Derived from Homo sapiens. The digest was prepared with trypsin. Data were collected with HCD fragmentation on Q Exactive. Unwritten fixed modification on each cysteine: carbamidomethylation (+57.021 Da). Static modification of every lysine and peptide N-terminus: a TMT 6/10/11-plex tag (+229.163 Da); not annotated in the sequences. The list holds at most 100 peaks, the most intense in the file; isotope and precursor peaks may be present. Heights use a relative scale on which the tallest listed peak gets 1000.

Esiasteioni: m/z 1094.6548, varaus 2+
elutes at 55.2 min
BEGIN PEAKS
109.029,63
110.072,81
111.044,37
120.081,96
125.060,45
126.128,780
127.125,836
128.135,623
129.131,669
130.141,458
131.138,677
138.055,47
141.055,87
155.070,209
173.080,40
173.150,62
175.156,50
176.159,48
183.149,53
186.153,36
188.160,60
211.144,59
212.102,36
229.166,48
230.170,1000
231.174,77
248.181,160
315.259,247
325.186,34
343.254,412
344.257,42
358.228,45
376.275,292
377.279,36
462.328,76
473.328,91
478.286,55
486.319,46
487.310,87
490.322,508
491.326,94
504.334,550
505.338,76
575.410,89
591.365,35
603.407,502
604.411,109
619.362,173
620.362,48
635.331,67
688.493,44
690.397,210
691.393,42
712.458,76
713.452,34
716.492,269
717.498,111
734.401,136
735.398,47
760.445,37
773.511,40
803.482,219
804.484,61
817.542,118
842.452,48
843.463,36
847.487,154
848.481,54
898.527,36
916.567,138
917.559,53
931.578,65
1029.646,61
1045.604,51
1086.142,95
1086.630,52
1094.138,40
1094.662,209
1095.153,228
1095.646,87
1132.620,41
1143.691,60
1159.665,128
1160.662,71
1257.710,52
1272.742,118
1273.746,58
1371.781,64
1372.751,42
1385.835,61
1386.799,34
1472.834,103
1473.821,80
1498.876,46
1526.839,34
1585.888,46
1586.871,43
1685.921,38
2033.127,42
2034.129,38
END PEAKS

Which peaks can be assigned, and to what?
imm(F) 120.081, tag reporter 126.128, tag reporter 127.125, tag reporter 128.135, tag reporter 129.131, tag reporter 130.141, tag reporter 131.138, tag ion 230.170, tag ion M+1 231.174, a1 315.259, b1 343.254, b1 M+1 344.257, y1 376.275, y1 M+1 377.279, a2 462.328, y2-H2O 486.319, y2-NH3 487.310, b2 490.322, b2 M+1 491.326, y2 504.334, y2 M+1 505.338, a3 575.410, b3 603.407, b3 M+1 604.411, y3 619.362, y3 M+1 620.362, a4 688.493, y4 690.397, b4 716.492, b4 M+1 717.498, y5 803.482, y5 M+1 804.484, b5 817.542, y6 916.567, b6 931.578, y7 1029.646, parent-NH3++ 1086.142, parent++ 1094.662, y8 1143.691, b8 1159.665, b8 M+1 1160.662, b9 1272.742, b9 M+1 1273.746, y10 1371.781, b10 1385.835, y11 1472.834

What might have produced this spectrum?
IFLLTNNNLLLADQK
Chance of being right: 90%

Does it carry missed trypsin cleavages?
No missed sites.

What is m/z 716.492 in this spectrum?
m/z 716.492 is identified as b4, representing the first 4 residues (IFLL), charge 1+.

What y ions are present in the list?
y1, y2, y3, y4, y5, y6, y7, y8, y10 and y11.

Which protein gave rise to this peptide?
Unconventional myosin-Ib (MYO1B, O43795), residues 1007 to 1021.